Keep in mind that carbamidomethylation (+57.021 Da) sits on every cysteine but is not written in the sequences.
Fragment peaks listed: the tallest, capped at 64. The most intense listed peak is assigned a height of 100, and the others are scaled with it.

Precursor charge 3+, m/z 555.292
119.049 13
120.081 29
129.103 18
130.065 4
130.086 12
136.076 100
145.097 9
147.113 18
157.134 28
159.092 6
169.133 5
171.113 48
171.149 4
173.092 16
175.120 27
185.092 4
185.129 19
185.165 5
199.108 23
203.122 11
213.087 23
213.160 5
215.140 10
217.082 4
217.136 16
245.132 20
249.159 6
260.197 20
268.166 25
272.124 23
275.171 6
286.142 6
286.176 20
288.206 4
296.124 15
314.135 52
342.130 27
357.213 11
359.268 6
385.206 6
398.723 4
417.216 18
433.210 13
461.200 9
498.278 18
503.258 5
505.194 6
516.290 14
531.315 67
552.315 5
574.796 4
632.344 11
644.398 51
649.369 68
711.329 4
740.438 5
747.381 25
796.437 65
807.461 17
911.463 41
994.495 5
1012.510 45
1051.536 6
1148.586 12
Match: ATIMVPDEYLGDVLK (99%)
Chemical formula: C75H122N16O24S
Theoretical neutral mass: 1662.8539 Da
Intensity explained: 42%
Bonds covered: 11 of 14
Protein: Elongation factor 4 (lepA, A1BAD7)
Organism: Paracoccus denitrificans
Observed mass: 1662.854 Da
Marked peaks: 147.113 is y(1); 260.197 is y(2); 359.268 is y(3); 531.315 is y(5); 644.398 is y(6); 807.461 is y(7); 1051.536 is y(9); 1148.586 is y(10); 574.796 is y(10)^2+; 173.092 is b(2); 286.176 is b(3); 417.216 is b(4); 516.290 is b(5); 129.103 is y(1)-H2O; 130.086 is y(1)-NH3; 268.166 is b(3)-H2O; 498.278 is b(5)-H2O; 145.097 is a(2); 272.124 is internal GDV; 286.142 is internal LGD; 342.130 is internal PDE; 385.206 is internal LGDV; 505.194 is internal PDEY; 136.076 is immonium Y

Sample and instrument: The sample material stems from Paracoccus denitrificans PD1222. Sample details: strain: PD1222; material: cells; time: mid-exponential phase; extract: SDS lysate, tryptic peptides (SP3). Proteolysis: trypsin. The spectra were recorded on Q Exactive.